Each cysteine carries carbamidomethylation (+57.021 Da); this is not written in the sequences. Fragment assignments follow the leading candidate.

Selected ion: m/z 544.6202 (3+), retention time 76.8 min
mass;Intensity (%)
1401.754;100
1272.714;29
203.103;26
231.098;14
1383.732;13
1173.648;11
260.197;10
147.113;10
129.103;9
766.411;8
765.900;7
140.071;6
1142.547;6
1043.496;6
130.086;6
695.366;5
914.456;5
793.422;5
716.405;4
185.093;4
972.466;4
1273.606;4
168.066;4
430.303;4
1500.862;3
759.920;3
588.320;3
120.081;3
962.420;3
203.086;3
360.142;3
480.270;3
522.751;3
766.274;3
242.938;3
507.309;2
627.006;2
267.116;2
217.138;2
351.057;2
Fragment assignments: 1401.75 [y(12)+], 1272.71 [y(11)+], 203.10 [a(2)+], 231.10 [b(2)+], 1383.73 [y(12)-H2O+], 1173.65 [y(10)+], 260.20 [y(2)+], 147.11 [y(1)+], 129.10 [y(1)-H2O+], 765.90 [y(13)++], 130.09 [y(1)-NH3+], 430.30 [y(4)+], 360.14 [b(3)+], 507.31 [y(9)++]
Ranked matches: {"TEEVCARQIDAVLK": "99%"}
Mods: only the fixed ones
Molecular formula: C68H118N20O24S
Theoretical neutral mass: 1630.8349 Da
Share of listed intensity explained: 71%
Backbone bonds with an ion: 8 of 13
Neutral mass: 1630.839 Da

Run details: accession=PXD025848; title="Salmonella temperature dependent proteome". The sample comes from Salmonella enterica subsp. enterica serovar Typhimurium str. 14028S. Recorded for this sample: strain: 14028s (NCTC 12023); genotype: wild type; material: whole cell lysate; treatment: growth temperature 20 °C; medium: LB medium. The protease used was trypsin. These spectra were measured on Q Exactive.